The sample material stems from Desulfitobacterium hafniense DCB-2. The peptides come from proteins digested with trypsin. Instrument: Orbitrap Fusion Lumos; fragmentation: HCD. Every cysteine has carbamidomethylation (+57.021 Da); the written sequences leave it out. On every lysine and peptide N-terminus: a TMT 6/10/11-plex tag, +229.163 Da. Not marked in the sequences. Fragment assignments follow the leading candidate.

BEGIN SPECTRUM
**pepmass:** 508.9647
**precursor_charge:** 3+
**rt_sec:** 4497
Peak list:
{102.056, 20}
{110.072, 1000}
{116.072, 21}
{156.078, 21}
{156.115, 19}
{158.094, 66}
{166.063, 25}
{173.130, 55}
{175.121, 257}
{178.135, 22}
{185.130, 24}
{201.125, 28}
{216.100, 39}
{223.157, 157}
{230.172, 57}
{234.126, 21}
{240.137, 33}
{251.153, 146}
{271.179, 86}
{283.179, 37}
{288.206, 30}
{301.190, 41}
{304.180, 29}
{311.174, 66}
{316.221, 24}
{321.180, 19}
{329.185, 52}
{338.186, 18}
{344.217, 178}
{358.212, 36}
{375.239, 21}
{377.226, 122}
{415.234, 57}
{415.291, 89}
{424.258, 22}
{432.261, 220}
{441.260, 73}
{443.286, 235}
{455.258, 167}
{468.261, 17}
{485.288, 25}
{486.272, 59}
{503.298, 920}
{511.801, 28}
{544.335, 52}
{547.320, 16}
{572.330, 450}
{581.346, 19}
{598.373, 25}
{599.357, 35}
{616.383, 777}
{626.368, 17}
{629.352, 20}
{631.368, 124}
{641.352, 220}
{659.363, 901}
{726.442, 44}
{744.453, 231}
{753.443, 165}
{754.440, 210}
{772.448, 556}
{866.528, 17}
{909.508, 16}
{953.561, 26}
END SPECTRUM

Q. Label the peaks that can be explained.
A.
102.056,imm(E)
110.072,imm(H)
158.094,y1-NH3
173.130,internal-SL-CO
175.121,y1
185.130,internal-LA
201.125,internal-SL
216.100,internal-AGS
223.157,internal-LH-CO
230.172,cleaved tag
251.153,internal-LH
271.179,y2-NH3
288.206,y2
316.221,a1
329.185,internal-LAGS
338.186,internal-SLH
344.217,b1
358.212,y3-NH3
375.239,y3
377.226,y7^2
415.234,y4-NH3
415.291,a2
432.261,y4
443.286,b2
455.258,b6^2
485.288,y5-H2O
486.272,y5-NH3
503.298,y5
511.801,b7^2
544.335,a3
547.320,b8^2
572.330,b3
598.373,y6-H2O
599.357,y6-NH3
616.383,y6
631.368,a4
641.352,b4-H2O
659.363,b4
744.453,a5
753.443,y7
754.440,b5-H2O
772.448,b5
866.528,y8
909.508,b6
953.561,y9

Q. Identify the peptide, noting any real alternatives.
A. NVESLHLAGSIR (0.99)

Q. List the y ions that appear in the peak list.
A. y1, y2, y3, y4, y5, y6, y7, y8 and y9.